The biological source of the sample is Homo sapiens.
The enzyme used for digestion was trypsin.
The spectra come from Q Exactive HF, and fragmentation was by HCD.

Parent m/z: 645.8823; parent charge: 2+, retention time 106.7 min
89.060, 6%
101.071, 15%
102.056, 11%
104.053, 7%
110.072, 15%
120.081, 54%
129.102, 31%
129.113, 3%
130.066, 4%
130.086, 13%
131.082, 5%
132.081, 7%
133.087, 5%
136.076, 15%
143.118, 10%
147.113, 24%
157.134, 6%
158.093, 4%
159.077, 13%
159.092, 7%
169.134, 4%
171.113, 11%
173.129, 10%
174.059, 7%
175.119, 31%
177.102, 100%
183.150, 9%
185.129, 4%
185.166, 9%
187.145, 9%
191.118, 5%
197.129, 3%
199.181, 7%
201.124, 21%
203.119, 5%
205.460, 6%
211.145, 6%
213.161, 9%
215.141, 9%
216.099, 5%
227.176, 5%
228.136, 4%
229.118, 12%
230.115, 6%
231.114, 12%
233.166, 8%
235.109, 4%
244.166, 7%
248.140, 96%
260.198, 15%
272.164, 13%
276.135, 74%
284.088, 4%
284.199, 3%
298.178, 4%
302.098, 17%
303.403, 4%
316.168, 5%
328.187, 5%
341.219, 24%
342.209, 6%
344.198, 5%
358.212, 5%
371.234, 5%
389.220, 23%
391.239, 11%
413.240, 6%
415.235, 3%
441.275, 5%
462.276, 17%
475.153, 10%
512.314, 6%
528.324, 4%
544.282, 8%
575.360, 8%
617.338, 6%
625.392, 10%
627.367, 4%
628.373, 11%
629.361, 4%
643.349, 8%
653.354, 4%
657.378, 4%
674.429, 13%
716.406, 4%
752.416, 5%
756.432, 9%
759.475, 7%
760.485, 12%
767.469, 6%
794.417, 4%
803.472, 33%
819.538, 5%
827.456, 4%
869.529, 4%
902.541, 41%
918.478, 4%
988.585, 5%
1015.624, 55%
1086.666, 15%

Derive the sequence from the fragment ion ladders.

The precursor m/z of 645.8823 at charge 2+ translates to a neutral mass of 1289.750 Da.

From the C-terminus, the y series, with water plus one proton (19.018) as its origin:
y1 147.113: +128.095 = K
y2 260.198: +113.085 = L/I
y3 391.239: +131.041 = M
y4 462.276: +71.037 = A
y5 575.360: +113.084 = L/I
y6 674.429: +99.069 = V
y7 803.472: +129.043 = E
y8 902.541: +99.069 = V
y9 1015.624: +113.083 = L/I
y10 1086.666: +71.042 = A
From the end of the y ladder to the whole peptide (MH+): 204.09 = possibly F + G (order not shown)

For the b series, read from the N-terminus and start from a proton (1.007):
b2 276.135: +275.128 = possibly F + Q, or K + M(+15.99) (order not shown)
b3 389.220: +113.085 = L/I
b5 617.338: +228.118 = possibly D + L/I, or E + V (order not shown)
b6 716.406: +99.068 = V

These singly charged ions give only part of the sequence: <204.09>ALVEVLAMLK. Leu and Ile weigh the same, so both are written L.

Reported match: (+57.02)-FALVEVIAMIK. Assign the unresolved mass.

204.09: (+57.02)-F, 204.090 by calculation
Total: 1289.742 Da calculated, 1289.750 Da from the precursor.

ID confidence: fairly high, 85%
Assignments:
| m/z | ion |
|---|---|
| 177.102 | a1 |
| 248.140 | a2 |
| 276.135 | b2 |
| 1015.624 | y9 |
| 120.081 | Imm-F |
| 902.541 | y8 |
| 803.472 | y7 |
| 129.102 | y1-H2O |
| 147.113 | y1 |
| 389.220 | b3 |
| 201.124 | internal VE-CO |
| 462.276 | y4 |
| 1086.666 | y10 |
| 260.198 | y2 |
| 674.429 | y6 |
| 130.086 | y1-NH3 |
| 229.118 | internal VE |
| 391.239 | y3 |
| 102.056 | Imm-E |
| 185.166 | internal LV-CO |
| 213.161 | internal LV |
| 575.360 | y5 |
| 104.053 | Imm-M |
| 617.338 | b5 |
| 157.134 | internal AL-CO |
| 413.240 | internal ALVE |
| 328.187 | internal VEV |
| 316.168 | internal IAM |
| 441.275 | internal LVEV |
| 716.406 | b6 |
| 185.129 | internal AL |
| 284.199 | internal ALV |